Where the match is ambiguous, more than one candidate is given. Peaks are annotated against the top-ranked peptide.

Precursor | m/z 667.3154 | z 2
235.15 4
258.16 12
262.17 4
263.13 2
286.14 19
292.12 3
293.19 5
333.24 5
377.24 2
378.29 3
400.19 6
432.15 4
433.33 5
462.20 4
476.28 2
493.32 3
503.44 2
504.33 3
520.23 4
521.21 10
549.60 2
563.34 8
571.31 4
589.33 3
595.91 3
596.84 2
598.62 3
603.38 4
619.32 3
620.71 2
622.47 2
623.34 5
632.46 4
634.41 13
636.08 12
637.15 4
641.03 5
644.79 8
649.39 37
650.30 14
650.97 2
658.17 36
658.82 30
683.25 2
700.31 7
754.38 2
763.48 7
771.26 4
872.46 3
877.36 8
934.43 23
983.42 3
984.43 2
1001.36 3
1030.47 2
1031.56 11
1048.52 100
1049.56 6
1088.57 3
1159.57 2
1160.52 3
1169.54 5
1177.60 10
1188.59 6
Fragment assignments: {"333.24": "y3", "462.20": "y4", "563.34": "y5", "634.41": "y6", "763.48": "y7", "877.36": "y8", "934.43": "y9", "1048.52": "y10", "1177.60": "y11", "589.33": "y11(2+)", "286.14": "b2", "400.19": "b3", "571.31": "b5", "700.31": "b6", "771.26": "b7", "872.46": "b8", "1001.36": "b9", "1088.57": "b10", "1030.47": "y10-H2O", "1031.56": "y10-NH3", "1160.52": "y11-NH3", "683.25": "b6-NH3", "754.38": "b7-NH3", "983.42": "b9-H2O", "1169.54": "b11-H2O", "258.16": "a2", "658.17": "p-H2O(2+)", "1049.56": "y10 13C"}
Rank 1: (cam)-VENGNEATESVK (medium)
Observed mass: 1332.616 Da

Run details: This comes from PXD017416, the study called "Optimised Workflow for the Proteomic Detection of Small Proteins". Organism(s): Bacillus subtilis subsp. subtilis str. 168. Experimental condition: strain: 168 trp+; material: cells; extract: trypsin digest; method: LTQ Orbitrap Elite, CID. Digestion: trypsin. Fragmented using CID. Expect fragment mass errors of up to 0.5 m/z.